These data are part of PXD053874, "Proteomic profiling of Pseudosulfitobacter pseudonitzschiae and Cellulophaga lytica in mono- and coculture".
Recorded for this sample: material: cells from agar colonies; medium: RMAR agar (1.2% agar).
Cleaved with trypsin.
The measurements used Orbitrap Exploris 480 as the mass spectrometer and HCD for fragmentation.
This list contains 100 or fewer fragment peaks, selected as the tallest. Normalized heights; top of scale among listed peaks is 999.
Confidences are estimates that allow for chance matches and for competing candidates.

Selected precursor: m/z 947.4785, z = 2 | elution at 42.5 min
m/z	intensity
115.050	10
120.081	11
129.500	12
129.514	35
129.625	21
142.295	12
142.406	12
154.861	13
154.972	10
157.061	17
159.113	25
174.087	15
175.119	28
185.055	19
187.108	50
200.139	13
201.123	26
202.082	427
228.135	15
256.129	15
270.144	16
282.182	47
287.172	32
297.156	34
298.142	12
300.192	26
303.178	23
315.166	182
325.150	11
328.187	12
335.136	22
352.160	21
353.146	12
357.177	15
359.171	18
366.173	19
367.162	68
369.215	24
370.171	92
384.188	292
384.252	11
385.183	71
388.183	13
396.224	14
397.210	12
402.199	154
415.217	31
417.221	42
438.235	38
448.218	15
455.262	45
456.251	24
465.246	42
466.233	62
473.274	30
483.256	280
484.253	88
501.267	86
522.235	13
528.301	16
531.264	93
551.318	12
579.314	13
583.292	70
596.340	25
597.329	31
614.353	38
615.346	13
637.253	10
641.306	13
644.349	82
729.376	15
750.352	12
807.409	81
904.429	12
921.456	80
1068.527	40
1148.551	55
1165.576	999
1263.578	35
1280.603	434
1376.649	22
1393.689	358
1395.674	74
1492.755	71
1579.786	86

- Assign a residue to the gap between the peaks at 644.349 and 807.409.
  gap=163.060; residue=tyrosine (Y); residue mass=163.063

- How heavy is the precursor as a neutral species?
  From (m/z − 1.00728) × 2 we get 1892.942 Da.

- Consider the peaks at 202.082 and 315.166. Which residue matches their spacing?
  A gap of 113.084 fits leucine or isoleucine (L/I), residue mass 113.084.

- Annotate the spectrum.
  1165.576 (y9), 1280.603 (y10), 202.082 (b2), 1393.689 (y11), 384.188 (b4-H2O), 483.256 (b5-H2O), 315.166 (b3), 402.199 (b4), 531.264 (y4), 501.267 (b5), 1579.786 (y13), 644.349 (y5), 807.409 (y6), 921.456 (y7), 1492.755 (y12), 583.292 (y9^2+), 1148.551 (y9-NH3), 187.108 (internal SV), 282.182 (internal ISV-H2O), 417.221 (y3), 1068.527 (y8), 614.353 (b6), 1263.578 (y10-NH3), 297.156 (b3-H2O), 287.172 (a3), 415.217 (internal SVID), 597.329 (b6-NH3), 473.274 (a5), 175.119 (y1), 300.192 (internal ISV), 201.123 (internal IS), 596.340 (b6-H2O), 159.113 (internal SV-CO), 303.178 (y2), 1376.649 (y11-NH3), 185.055 (b2-NH3), 359.171 (internal PFN), 228.135 (internal NI), 174.087 (a2), 729.376 (b7), 200.139 (internal NI-CO), 522.235 (internal PFNY), 904.429 (y7-NH3), 298.142 (b3-NH3), 328.187 (internal VID), 120.081 (immonium F)

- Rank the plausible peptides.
  SNISVIDPFNYLNNQR
Probability: 99%